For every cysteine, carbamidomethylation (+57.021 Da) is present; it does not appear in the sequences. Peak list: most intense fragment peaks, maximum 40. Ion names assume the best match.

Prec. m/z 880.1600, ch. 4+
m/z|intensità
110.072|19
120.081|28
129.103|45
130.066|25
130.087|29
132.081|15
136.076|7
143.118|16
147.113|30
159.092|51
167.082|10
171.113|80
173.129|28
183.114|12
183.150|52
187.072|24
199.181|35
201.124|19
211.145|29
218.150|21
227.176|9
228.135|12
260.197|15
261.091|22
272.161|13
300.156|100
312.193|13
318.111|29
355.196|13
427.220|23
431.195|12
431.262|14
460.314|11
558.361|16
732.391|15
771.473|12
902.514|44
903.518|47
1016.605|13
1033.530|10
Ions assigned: 147.113: y1 +K, 218.150: y2 +A, 431.262: y4 +NV, 732.391: y7 +TAE, 1033.530: y10 +MGI, 187.072: b2 +GE, 318.111: b3 +M, 129.103: y1-H2O, 130.087: y1-NH3, 201.124: y2-NH3, 272.161: int(GLT), 312.193: int(PLT), 427.220: int(PLTD), 110.072: Imm-H, 120.081: Imm-F
Match: GEMPLTDSILCDGLTDAFHNCHMGITAENVAK
Confidence: low
Not ruled out: n/a

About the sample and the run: Derived from Homo sapiens. Fragmentation technique: HCD.